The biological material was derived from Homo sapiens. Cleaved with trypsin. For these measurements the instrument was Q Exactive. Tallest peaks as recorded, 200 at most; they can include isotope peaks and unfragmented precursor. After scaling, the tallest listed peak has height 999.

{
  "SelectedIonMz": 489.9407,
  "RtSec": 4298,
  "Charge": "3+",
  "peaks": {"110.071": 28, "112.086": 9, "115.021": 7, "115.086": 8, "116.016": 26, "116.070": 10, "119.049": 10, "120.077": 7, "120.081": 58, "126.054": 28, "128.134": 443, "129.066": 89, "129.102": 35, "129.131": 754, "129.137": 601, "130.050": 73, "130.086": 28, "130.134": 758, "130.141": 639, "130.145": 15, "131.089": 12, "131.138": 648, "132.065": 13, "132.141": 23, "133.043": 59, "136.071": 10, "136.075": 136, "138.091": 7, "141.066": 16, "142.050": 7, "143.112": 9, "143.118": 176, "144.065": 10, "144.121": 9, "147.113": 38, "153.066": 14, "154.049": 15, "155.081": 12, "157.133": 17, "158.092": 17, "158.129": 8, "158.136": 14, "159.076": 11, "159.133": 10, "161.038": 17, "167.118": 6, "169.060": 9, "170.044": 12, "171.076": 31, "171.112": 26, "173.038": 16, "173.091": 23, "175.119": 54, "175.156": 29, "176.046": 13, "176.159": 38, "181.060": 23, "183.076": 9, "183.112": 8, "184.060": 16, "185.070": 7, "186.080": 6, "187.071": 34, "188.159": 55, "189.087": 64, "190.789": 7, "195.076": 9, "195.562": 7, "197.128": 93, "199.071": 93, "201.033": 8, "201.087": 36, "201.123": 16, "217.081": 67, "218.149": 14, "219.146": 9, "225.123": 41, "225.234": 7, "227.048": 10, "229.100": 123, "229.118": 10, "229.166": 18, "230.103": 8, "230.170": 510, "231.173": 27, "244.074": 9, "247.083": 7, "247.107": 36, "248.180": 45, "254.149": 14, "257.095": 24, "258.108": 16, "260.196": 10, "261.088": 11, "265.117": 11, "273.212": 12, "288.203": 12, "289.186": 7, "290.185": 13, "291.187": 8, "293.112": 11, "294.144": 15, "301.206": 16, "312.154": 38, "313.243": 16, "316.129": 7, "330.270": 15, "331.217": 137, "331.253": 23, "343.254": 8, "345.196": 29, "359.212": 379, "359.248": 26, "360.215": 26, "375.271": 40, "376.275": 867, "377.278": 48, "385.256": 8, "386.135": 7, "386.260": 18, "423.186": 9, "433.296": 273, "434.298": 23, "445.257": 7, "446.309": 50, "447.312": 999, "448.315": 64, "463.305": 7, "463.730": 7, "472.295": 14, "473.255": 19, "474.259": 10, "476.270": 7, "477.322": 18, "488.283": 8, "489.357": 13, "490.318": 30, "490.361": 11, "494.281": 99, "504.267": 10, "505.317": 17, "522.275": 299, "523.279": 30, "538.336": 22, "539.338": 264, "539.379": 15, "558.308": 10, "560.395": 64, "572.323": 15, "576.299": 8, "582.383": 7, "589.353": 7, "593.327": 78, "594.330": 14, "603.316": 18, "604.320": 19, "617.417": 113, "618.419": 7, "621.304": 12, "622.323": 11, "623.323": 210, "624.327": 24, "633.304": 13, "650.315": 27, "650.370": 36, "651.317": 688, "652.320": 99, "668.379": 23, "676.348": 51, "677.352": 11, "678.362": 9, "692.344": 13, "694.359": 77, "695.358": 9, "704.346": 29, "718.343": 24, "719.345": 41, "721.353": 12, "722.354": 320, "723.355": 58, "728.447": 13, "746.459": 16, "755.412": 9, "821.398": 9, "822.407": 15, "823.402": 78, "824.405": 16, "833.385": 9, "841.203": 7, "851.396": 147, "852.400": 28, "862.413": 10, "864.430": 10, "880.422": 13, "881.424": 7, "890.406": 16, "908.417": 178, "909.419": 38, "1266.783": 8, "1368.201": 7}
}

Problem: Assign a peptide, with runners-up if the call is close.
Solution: {"(tmt)-EYEAEGIAK(tmt)": "secure, 99%"}

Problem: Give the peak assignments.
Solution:
y2+ 447.312
y1+ 376.275
tag reporter 130.134
tag reporter 129.131
b3+ 651.317
tag reporter 131.138
tag reporter 130.141
tag reporter 129.137
intact tag 230.170
tag reporter 128.134
b1+ 359.212
b4+ 722.354
b2+ 522.275
a3+ 623.323
b6+ 908.417
int(GI-CO) 143.118
b5+ 851.396
a1+ 331.217
immonium Y 136.075
y4+ 617.417
b3+ 13C 652.320
a2+ 494.281
a5+ 823.402
a4+ 694.359
y2+ 13C 448.315
y3+ 560.395
b4+ 13C 723.355
y1+ 13C 377.278
b6+ 13C 909.419
int(EA) 201.087
int(EG) 187.071
b2+ 13C 523.279
b4-H2O+ 704.346
b5+ 13C 852.400
intact tag 13C 231.173
y1-NH3+ 359.248
b1+ 13C 360.215
int(GI) 171.112
a3+ 13C 624.327
tag reporter 13C 132.141
int(EA-CO) 173.091
int(AEG) 258.108
b6-H2O+ 890.406
a5+ 13C 824.405
y5+ 746.459
tag reporter 130.145
a6+ 880.422
y5-H2O+ 728.447
b3-H2O+ 633.304
int(EG-CO) 159.076
int(YE) 293.112
int(YE-CO) 265.117
b2-H2O+ 504.267
b5-H2O+ 833.385
a4+ 13C 695.358
int(EG-H2O) 169.060
int(GI-CO) 13C 144.121
int(EA-H2O) 183.076
a6+ 13C 881.424
y4+ 13C 618.419

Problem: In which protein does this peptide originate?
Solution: Methylcrotonoyl-CoA carboxylase beta chain, mitochondrial (MCCC2, Q9HCC0), residues 412 to 420.

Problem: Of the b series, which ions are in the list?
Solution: b1, b2, b3, b4, b5 and b6.

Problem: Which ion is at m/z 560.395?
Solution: m/z 560.395 is y3+: the last 3 residues (IAK), charge 1+.